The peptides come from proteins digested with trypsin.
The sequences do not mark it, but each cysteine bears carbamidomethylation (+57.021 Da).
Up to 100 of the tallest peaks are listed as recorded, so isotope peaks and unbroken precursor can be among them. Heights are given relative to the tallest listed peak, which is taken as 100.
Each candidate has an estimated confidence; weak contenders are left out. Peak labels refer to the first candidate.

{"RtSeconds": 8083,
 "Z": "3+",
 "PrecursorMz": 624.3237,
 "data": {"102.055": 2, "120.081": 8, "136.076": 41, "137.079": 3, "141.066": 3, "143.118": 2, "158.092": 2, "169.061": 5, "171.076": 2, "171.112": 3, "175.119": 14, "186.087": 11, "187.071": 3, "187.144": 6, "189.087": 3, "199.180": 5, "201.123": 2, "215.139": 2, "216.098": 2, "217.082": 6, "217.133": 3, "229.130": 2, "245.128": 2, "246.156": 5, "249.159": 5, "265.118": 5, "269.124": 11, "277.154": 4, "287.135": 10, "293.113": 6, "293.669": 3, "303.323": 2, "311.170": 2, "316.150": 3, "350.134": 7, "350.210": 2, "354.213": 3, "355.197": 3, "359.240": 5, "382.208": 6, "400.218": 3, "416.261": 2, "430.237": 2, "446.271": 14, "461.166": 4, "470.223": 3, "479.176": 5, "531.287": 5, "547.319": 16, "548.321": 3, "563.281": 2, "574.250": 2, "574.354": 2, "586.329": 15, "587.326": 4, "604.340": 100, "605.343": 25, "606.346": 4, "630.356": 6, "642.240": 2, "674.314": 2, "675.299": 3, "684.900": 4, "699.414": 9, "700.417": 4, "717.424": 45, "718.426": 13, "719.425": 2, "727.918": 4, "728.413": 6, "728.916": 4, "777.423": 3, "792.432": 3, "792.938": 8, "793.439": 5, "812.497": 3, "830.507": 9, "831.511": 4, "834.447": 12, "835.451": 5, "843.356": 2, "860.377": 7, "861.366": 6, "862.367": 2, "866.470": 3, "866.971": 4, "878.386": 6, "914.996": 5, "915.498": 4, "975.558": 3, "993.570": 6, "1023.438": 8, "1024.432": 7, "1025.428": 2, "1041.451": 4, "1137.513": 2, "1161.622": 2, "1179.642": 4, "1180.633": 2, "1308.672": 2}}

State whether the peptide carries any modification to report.
The answer is no.

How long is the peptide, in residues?
A total of 17 residues.

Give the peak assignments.
175.119 y_1 +R
246.156 y_2 +A
359.240 y_3 +I
446.271 y_4 +S
547.319 y_5 +T
604.340 y_6 +G
717.424 y_7 +L
830.507 y_8 +L
993.570 y_9 +Y
1179.642 y_11 +GE
1308.672 y_12 +E
186.087 b_2 +AN
287.135 b_3 +T
400.218 b_4 +I
563.281 b_5 +Y
878.386 b_8 +EGE
1041.451 b_9 +Y
229.130 y_2-NH3
586.329 y_6-H2O
293.669 y_6-H2O^2
699.414 y_7-H2O
350.210 y_7-H2O^2
812.497 y_8-H2O
975.558 y_9-H2O
1161.622 y_11-H2O
169.061 b_2-NH3
269.124 b_3-H2O
382.208 b_4-H2O
674.314 b_6-H2O
675.299 b_6-NH3
860.377 b_8-H2O
861.366 b_8-NH3
1023.438 b_9-H2O
1137.513 b_10-NH3
158.092 a_2
143.118 int. LG-CO
171.076 int. TS-H2O
171.112 int. LG
187.071 int. EG
187.144 int. TI-CO
189.087 int. TS
201.123 int. SI
215.139 int. TI
216.098 int. NT
249.159 int. IY-CO
265.118 int. YE-CO
277.154 int. IY
293.113 int. YE
350.134 int. YEG
479.176 int. YEGE
102.055 immonium E
136.076 immonium Y
137.079 immonium Y iso1
548.321 y_5 iso1
605.343 y_6 iso1
606.346 y_6 iso2
700.417 y_7-H2O iso1
718.426 y_7 iso1
719.425 y_7 iso2
831.511 y_8 iso1
862.367 b_8-NH3 iso1
1024.432 b_9-H2O iso1
1025.428 b_9-H2O iso2

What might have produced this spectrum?
ANTIYEGEYLLGTSIAR (confidence 99%)

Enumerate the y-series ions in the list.
y1, y2, y3, y4, y5, y6, y7, y8, y9, y11 and y12.

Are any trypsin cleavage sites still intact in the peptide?
None were missed.

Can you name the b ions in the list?
b2, b3, b4, b5, b8 and b9.

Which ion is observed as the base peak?
It is y_6 at m/z 604.340: the last 6 residues (GTSIAR), charge 1+.